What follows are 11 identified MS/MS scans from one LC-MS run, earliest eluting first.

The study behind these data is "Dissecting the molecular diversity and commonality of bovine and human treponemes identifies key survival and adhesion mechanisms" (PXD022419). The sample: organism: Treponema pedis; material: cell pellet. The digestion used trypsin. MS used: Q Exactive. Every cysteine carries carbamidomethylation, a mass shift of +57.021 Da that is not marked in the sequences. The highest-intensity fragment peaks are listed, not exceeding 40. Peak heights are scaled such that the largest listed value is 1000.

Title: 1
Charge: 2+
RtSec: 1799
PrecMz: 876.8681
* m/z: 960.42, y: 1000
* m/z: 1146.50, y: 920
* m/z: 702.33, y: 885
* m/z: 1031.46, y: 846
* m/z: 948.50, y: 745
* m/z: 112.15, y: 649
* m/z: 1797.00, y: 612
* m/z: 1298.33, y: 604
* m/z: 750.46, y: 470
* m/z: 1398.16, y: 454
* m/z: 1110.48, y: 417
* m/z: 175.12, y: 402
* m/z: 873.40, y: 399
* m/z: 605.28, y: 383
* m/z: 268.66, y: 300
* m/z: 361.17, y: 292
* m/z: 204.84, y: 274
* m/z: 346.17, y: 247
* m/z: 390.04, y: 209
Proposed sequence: DSGSM(+15.99)IDASGNPVNGCR
Probability correct: 90%
Molecular formula: C66H109N23O29S2
Ions assigned:
y1 175.12
y5 605.28
y6 702.33
y8 873.40
y9 960.42
y10 1031.46
y11 1146.50

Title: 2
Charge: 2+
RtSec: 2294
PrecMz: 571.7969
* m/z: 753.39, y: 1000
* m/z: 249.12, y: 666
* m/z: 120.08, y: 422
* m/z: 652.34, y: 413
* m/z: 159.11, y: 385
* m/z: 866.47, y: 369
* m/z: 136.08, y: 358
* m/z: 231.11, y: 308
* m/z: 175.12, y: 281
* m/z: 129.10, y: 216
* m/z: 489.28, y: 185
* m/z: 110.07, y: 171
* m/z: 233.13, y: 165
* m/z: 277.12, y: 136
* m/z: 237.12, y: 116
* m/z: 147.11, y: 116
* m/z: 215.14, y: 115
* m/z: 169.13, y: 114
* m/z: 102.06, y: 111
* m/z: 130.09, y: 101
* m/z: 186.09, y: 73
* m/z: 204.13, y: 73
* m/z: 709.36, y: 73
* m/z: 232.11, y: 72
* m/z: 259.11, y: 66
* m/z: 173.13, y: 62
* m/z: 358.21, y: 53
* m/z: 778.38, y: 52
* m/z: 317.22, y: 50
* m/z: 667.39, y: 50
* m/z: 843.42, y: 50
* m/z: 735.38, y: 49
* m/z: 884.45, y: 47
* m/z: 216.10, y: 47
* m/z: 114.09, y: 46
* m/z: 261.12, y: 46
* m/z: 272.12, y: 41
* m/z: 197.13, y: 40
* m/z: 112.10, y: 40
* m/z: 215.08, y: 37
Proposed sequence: EFITYNTVR
Probability correct: 99%
Molecular formula: C52H79N13O16
Ions assigned:
a1 102.06
immonium F 120.08
immonium Y 136.08
y1 175.12
internal IT-H2O 197.13
internal IT 215.14
internal NT 216.10
a2 249.12
b2-H2O 259.11
b2 277.12
y3-NH3 358.21
y4 489.28
y5 652.34
y6-H2O 735.38
y6 753.39
y7 866.47

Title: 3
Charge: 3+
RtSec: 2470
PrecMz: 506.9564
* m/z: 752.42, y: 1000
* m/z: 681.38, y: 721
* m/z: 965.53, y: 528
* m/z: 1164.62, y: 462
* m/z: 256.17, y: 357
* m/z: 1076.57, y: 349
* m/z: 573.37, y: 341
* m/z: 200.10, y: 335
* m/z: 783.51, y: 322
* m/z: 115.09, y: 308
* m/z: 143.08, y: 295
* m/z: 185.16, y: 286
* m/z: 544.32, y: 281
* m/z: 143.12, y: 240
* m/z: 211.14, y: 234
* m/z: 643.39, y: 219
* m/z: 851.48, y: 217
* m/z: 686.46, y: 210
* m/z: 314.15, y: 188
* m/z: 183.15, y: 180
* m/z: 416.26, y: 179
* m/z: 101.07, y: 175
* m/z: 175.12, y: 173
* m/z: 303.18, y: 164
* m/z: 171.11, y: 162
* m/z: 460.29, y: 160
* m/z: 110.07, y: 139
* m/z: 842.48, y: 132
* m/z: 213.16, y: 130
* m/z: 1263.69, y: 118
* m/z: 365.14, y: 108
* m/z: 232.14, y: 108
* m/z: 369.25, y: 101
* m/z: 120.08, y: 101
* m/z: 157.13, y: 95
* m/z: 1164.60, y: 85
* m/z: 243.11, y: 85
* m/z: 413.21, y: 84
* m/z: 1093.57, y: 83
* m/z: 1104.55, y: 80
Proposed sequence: AALVAQNVAHQLAGR
Probability correct: 99%
Molecular formula: C65H111N23O19
Ions assigned:
immonium Q 101.07
immonium H 110.07
a2 115.09
b2 143.08
internal VA-CO 143.12
internal VA 171.11
y1 175.12
internal LV-CO 185.16
internal AQ 200.10
internal LV 213.16
y2 232.14
internal QN 243.11
b3 256.17
y3 303.18
internal AQN 314.15
internal VAQN 413.21
y4 416.26
y5 544.32
y6 681.38
y7 752.42
y8 851.48
y9 965.53
y10-NH3 1076.57
y11 1164.62
y12 1263.69
Probably co-isolated: NDPLLVSVR (2+, m/z 506.79): y4 460.29, y5 573.37, y6 686.46, y7 783.51

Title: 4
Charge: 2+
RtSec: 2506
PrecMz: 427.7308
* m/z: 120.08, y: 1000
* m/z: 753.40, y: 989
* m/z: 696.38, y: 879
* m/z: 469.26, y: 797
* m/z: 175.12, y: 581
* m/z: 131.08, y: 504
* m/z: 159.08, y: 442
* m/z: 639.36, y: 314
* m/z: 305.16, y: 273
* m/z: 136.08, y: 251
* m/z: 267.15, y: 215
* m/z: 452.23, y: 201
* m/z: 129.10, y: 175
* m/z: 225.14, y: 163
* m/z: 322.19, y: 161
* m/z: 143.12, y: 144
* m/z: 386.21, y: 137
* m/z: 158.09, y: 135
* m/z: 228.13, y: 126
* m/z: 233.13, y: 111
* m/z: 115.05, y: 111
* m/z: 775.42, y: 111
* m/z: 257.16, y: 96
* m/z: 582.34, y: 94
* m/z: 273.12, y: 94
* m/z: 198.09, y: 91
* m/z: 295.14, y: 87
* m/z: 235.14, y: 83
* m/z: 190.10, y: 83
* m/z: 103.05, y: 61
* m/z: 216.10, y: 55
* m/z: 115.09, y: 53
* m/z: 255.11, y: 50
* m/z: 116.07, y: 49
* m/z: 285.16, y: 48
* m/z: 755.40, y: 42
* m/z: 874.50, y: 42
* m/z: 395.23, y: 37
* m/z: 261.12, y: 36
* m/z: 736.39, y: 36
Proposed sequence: TGGGIFFR
Probability correct: 99%
Molecular formula: C40H59N11O10
Ions assigned:
internal GG 115.05
immonium F 120.08
a2 131.08
y1-NH3 158.09
b2 159.08
y1 175.12
b3-H2O 198.09
b3 216.10
internal GGI 228.13
b4-H2O 255.11
internal FF-CO 267.15
b4 273.12
internal GGGI 285.16
internal FF 295.14
y2-NH3 305.16
y2 322.19
y3-NH3 452.23
y3 469.26
y4 582.34
y5 639.36
y6 696.38
y7 753.40

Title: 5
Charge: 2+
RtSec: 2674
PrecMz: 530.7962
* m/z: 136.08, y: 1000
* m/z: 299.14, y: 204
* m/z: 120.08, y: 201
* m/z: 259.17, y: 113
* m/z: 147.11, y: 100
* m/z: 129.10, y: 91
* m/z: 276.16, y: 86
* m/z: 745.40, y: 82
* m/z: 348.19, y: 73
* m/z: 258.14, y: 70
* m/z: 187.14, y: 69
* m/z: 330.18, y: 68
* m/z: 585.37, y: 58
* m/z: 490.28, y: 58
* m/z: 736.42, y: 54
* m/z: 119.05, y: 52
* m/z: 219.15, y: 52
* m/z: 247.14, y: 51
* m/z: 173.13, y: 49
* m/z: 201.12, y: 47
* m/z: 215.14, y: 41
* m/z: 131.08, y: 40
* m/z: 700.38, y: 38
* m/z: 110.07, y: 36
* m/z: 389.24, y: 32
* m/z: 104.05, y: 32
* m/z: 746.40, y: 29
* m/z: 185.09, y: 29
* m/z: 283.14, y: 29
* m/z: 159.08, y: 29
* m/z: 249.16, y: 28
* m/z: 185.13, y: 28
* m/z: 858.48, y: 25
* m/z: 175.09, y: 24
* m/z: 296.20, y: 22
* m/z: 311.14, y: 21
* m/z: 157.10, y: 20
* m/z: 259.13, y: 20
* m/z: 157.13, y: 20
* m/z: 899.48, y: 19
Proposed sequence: TTICSLLPR
Probability correct: 90%
Molecular formula: C45H81N13O14S
Ions assigned:
b2-H2O 185.09
y5 585.37
y6 745.40
y7 858.48

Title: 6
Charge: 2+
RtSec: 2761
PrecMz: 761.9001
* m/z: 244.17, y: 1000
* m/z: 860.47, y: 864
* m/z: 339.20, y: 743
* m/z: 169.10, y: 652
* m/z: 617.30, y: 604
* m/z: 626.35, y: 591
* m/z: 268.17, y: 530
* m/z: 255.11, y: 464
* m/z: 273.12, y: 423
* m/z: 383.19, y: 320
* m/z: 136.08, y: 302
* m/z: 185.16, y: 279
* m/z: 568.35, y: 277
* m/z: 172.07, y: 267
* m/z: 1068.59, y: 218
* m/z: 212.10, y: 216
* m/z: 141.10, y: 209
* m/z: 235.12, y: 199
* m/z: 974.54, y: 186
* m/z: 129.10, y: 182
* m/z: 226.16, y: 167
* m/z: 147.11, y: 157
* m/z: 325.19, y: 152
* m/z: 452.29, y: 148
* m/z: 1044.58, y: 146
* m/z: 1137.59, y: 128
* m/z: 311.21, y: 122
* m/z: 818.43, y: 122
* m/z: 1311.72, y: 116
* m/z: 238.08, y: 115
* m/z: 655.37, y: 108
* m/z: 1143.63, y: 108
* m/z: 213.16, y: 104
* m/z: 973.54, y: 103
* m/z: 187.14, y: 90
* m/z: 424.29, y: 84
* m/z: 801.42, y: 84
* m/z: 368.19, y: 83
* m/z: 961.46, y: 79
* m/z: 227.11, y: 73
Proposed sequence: GNTIYGVYSPNLPK
Probability correct: 99%
Molecular formula: C70H107N17O21
Ions assigned:
y1-H2O 129.10
immonium Y 136.08
y1 147.11
b2 172.07
y2-H2O 226.16
y2 244.17
b3-H2O 255.11
b3 273.12
internal PNL 325.19
b4-H2O 368.19
y5 568.35
y6 655.37
y7-NH3 801.42
y7 818.43
y9 974.54
y10 1137.59
Probably co-isolated: IVPAVAIPHPLGDPK (2+, m/z 762.45): b2 213.16, y6 626.35, y8 860.47, y9 973.54, y10 1044.58

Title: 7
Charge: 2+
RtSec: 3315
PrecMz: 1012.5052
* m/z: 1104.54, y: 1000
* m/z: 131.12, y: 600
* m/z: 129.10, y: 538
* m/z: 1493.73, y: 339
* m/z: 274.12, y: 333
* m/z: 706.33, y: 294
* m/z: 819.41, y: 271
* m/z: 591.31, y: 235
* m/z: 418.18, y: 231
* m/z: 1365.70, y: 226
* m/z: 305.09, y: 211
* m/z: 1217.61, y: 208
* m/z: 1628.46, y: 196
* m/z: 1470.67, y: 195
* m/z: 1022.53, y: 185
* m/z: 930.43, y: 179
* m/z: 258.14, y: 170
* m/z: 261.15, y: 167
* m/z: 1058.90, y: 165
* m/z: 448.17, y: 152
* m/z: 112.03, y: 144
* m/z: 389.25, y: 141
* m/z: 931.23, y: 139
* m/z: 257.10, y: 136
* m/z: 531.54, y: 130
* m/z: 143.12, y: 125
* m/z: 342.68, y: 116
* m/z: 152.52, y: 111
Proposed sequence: ICSGLEFLGVEIDSDKNK
Probability correct: 99%
Molecular formula: C87H142N22O31S
Ions assigned:
y1-H2O 129.10
internal SGL 258.14
y2 261.15
b2 274.12
internal CSG 305.09
y3 389.25
b4 418.18
y5 591.31
y6 706.33
y7 819.41
b17-H2O^2 930.43
y10 1104.54
y13 1493.73

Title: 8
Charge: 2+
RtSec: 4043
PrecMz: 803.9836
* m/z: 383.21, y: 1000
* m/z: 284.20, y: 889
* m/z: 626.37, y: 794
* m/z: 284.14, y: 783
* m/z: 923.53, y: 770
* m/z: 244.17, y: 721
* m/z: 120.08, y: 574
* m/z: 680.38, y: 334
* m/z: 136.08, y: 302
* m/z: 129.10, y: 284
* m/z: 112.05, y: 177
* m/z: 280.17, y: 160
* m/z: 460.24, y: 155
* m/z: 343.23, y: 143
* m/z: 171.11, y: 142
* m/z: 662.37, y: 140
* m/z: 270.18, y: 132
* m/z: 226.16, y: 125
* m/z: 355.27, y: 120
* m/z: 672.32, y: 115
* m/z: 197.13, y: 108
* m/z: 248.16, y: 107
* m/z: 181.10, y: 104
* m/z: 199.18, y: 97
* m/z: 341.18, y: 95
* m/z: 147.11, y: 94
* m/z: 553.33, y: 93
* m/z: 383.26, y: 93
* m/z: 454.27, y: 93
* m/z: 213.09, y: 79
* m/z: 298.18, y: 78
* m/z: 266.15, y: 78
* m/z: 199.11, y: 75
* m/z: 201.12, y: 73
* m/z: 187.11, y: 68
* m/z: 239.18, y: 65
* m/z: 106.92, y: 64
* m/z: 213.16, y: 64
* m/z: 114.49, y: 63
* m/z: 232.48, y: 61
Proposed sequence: LGLVSTLPTVPWVPK
Probability correct: 99%
Molecular formula: C78H127N17O19
Ions assigned:
y1-H2O 129.10
y1 147.11
b2 171.11
y2-H2O 226.16
y2 244.17
internal GLV 270.18
internal PTV-H2O 280.17
b3 284.20
internal PTV 298.18
y3 343.23
a4 355.27
internal VPW 383.21
b4 383.26
b6-H2O 553.33
y5 626.37
internal PTVPWV 680.38
y8 923.53

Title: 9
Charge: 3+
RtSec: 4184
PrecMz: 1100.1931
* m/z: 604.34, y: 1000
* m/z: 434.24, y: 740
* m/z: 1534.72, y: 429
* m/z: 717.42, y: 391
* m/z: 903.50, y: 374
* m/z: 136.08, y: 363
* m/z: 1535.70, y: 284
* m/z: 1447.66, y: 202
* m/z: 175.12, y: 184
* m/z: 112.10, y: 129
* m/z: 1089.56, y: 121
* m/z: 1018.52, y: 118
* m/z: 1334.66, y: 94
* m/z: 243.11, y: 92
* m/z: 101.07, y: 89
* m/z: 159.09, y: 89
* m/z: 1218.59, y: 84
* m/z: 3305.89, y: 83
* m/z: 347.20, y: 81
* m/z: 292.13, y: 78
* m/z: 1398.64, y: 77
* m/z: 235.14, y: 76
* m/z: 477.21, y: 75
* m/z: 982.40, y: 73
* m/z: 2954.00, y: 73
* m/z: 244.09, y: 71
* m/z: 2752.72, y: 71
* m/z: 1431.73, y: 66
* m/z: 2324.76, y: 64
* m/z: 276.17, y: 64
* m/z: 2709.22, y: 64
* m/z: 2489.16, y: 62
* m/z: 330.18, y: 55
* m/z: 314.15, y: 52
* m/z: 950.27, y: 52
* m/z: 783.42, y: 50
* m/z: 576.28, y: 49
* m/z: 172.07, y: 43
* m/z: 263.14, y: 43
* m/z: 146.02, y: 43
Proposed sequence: VYQNAYNEIAALSGGNVSNDEADWIGISATR
Probability correct: 90%
Molecular formula: C142H216N40O51
Ions assigned:
immonium Q 101.07
immonium Y 136.08
immonium W 159.09
internal GN 172.07
y1 175.12
a2 235.14
internal QN 243.11
internal NE 244.09
b2 263.14
y2 276.17
internal YQ 292.13
internal QNA 314.15
y3-NH3 330.18
y3 347.20
y4 434.24
b5 576.28
y6 604.34
y7 717.42
y8 903.50
y9 1018.52
y10 1089.56
y11 1218.59
y13 1447.66
y14 1534.72

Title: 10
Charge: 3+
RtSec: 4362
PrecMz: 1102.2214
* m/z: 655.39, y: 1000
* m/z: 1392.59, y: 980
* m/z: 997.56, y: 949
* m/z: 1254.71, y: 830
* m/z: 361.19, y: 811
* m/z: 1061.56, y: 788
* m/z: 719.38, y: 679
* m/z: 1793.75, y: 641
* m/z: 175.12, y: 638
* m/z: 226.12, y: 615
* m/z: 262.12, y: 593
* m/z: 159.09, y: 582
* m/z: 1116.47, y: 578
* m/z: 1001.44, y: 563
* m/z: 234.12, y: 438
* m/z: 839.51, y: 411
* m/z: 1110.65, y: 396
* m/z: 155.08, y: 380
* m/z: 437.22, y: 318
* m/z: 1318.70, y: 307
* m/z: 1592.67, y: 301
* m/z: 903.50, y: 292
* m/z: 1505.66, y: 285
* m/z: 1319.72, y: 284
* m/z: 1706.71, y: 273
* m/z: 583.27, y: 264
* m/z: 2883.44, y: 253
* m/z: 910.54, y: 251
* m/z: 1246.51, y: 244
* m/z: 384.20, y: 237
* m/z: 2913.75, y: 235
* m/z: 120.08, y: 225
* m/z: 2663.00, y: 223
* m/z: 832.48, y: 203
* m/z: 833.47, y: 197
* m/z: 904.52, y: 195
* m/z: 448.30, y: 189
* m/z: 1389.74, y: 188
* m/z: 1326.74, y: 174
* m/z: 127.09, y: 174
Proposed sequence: NFVAETASDSPAPGGGSVSALAGSLSAALGQM(+15.99)VIR
Probability correct: 90%
Molecular formula: C140H230N40O50S
Ions assigned:
immonium F 120.08
y1 175.12
a2 234.12
b2 262.12
b3 361.19
internal PAPGGG 437.22
y6-CH4SO 655.39
y6 719.38
y7 832.48
y8-CH4SO 839.51
y8 903.50
y9-CH4SO 910.54
y10 1061.56
y11-CH4SO 1110.65
y13-CH4SO 1254.71
y13 1318.70
y14 1389.74
Probably co-isolated: GPAWSNSLFEDAAEFGYGMR (2+, m/z 1102.99): b2 155.08, b3 226.12, y5 583.27, y10 1116.47, y13 1505.66

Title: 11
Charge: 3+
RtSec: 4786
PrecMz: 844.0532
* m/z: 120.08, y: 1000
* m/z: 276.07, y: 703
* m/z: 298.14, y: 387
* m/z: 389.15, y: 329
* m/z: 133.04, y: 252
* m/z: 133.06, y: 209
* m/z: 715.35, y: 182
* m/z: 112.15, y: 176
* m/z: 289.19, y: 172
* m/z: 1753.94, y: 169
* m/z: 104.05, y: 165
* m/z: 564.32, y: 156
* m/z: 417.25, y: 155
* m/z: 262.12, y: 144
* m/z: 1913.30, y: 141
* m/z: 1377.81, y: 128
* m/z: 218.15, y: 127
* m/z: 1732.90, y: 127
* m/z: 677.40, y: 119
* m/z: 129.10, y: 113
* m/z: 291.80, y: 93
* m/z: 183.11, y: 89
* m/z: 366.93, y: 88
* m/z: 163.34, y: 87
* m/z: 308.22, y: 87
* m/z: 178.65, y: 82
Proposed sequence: DCIVNIGGFLCMNDDELFQAAK
Probability correct: 90%
Molecular formula: C108H168N28O36S3
Ions assigned:
immonium M 104.05
immonium F 120.08
y1-H2O 129.10
immonium C(cam) 133.04
y2 218.15
internal GGF 262.12
b2 276.07
y3 289.19
b3 389.15
y4 417.25
y5 564.32
y6 677.40
b6 715.35